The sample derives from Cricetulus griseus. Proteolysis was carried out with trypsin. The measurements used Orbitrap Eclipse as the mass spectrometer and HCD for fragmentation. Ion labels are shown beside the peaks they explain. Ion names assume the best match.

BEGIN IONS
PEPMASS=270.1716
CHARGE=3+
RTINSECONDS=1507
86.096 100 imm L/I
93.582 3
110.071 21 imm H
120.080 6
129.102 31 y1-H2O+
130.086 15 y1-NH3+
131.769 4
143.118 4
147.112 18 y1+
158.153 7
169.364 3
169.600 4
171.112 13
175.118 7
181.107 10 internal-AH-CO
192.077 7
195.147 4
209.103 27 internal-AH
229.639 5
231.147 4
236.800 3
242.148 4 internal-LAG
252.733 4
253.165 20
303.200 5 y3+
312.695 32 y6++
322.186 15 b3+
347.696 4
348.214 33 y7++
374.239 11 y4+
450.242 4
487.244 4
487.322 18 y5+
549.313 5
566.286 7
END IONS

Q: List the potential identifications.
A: IAHLAGVK
Match confidence: very strong

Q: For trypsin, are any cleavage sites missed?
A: None.

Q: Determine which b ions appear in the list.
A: b3.

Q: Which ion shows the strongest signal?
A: m/z 86.096: imm L/I, the immonium ion of leucine or isoleucine.